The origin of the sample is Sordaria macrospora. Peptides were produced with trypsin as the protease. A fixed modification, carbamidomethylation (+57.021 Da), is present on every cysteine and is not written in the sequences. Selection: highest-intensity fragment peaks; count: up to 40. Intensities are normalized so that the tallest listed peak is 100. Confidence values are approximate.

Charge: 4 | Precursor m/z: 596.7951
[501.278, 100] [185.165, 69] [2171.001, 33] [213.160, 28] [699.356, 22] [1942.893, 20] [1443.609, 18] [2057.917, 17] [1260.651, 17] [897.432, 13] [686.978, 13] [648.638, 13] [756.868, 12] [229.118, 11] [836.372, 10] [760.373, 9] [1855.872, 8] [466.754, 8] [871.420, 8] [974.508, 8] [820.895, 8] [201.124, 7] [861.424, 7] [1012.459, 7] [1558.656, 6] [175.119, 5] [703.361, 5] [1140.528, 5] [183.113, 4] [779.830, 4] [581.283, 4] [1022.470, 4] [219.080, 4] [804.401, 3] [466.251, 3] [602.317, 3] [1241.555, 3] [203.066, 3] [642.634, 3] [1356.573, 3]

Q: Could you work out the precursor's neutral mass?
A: 2383.151 Da, calculated as (m/z − 1.00728) × 4.

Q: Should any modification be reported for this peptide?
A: No, none.

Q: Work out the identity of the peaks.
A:
ion	m/z
y1	175.119
y4	501.278
y10^2	602.317
y11	1260.651
y12^2	699.356
y13^2	756.868
y14^2	820.895
y15^2	871.420
y15^3	581.283
y17^3	648.638
y18^3	686.978
b2	213.160
a2	185.165
int(LD-CO)	201.124
int(DS)	203.066
int(LD)	229.118

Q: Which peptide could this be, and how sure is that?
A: {"IVLDSDTQDHGGFNRLDPQTR": "99%"}

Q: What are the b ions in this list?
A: b2.

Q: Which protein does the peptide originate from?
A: 1,4-alpha-glucan-branching enzyme (SMACR_04163, A0A8S8ZS78), residues 651 to 671.